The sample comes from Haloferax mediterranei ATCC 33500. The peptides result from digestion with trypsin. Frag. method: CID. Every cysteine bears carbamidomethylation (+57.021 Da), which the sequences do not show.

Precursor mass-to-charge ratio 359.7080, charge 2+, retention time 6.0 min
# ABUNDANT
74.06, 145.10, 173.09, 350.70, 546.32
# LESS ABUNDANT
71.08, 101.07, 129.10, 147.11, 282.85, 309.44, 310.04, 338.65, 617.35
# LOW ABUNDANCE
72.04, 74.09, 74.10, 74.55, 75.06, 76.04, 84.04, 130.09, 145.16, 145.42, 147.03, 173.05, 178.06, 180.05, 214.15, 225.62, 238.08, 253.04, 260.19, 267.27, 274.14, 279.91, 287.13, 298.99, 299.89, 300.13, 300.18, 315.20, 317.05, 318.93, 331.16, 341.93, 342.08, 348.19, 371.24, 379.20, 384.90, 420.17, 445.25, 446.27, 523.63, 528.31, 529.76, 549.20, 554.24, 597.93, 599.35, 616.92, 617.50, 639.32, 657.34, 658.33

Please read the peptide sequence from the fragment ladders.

In neutral form, the 2+ precursor at m/z 359.7080 has a mass of 717.401 Da.

y series, read from the C-terminus, beginning at water plus a proton (19.018):
y1 147.11: +128.09 = K
y? 546.32: +399.21 = an unread stretch
y? 617.35: +71.03 = A
From the last y ion up to MH+: 101.06 = T

b series from the N-terminal end, starting value H+ (1.007):
b2 173.09: +172.08 = a gap that may be A + T (this step gives no order)
b3 274.14: +101.05 = T
b4 331.16: +57.02 = G
Delta mass, final b ion to full peptide (MH+ minus water): 369.24 = an unread stretch

The complement of y 147.11 lies 241.15 from b 331.16: a gap that may be L/I + Q (this step gives no order)

So far the sequence reads TATG<gap 241.15>K, with masses in place of the unread parts.

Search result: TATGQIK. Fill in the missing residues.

241.15 = QI (calculated 241.143)
Calculated mass 717.402 Da; observed 717.401 Da.

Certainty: 90%
Labelled peaks:
- 74.06: a1+
- 129.10: y1-H2O+
- 145.10: a2+
- 147.11: y1+
- 173.09: b2+
- 274.14: b3+
- 300.18: y6-H2O++
- 331.16: b4+
- 350.70: prec-H2O++
- 528.31: y5-H2O+
- 546.32: y5+
- 599.35: y6-H2O+
- 617.35: y6+